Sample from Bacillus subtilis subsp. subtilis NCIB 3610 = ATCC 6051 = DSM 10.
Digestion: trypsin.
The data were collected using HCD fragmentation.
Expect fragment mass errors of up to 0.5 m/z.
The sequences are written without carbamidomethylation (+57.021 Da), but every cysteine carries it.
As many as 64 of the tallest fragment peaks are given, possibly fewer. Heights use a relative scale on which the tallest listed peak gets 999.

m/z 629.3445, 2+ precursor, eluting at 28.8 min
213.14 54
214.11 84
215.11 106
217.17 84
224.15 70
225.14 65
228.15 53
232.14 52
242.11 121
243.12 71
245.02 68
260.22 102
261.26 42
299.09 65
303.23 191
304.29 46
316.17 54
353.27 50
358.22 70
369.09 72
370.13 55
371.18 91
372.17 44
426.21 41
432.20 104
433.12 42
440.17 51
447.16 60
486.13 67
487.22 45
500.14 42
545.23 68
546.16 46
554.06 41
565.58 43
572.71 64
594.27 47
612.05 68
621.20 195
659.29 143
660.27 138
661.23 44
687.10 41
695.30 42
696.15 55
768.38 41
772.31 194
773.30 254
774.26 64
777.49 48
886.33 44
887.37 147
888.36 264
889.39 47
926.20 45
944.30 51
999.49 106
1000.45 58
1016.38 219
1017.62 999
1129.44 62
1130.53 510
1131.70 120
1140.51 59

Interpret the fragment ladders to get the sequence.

Precursor at m/z 629.3445 and 2+, hence neutral mass 1256.674 Da.

Start at 19.018 (water plus a proton) and follow the y series from the C-terminus:
y2 232.14: +213.12 = perhaps G + R, or N + V (order unknown)
y3 303.23: +71.09 = A
y4 432.20: +128.97 = E
y5 545.23: +113.03 = L/I
y6 659.29: +114.06 = N
y7 772.31: +113.02 = L/I
y8 887.37: +115.06 = D
y9 1016.38: +129.01 = E
y10 1129.44: +113.06 = L/I
Delta mass, final y ion to intact peptide (MH+): 128.24 = K/Q

b ions, from the N-terminus, starting at a proton (1.007):
b2 242.11: +241.10 = perhaps K/Q + L/I (order unknown)
b3 371.18: +129.07 = E
b4 486.13: +114.95 = D

What the steps support is (K/Q)LEDLNLEA<213.12>; they leave the rest open. L stands for leucine or isoleucine, which have the same mass.

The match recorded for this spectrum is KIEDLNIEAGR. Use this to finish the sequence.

213.12 = GR (calculated 213.123)
Total: 1256.672 Da calculated, 1256.674 Da from the precursor.

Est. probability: 0.99
Peak labels: 232.14 -> y2 +GR; 303.23 -> y3 +A; 432.20 -> y4 +E; 545.23 -> y5 +I; 659.29 -> y6 +N; 772.31 -> y7 +L; 887.37 -> y8 +D; 1016.38 -> y9 +E; 1129.44 -> y10 +I; 242.11 -> b2 +KI; 371.18 -> b3 +E; 486.13 -> b4 +D; 215.11 -> y2-NH3; 999.49 -> y9-NH3; 224.15 -> b2-H2O; 353.27 -> b3-H2O; 695.30 -> b6-H2O; 214.11 -> a2 or y2-H2O; 433.12 -> y4 isotope; 1000.45 -> y9-NH3 isotope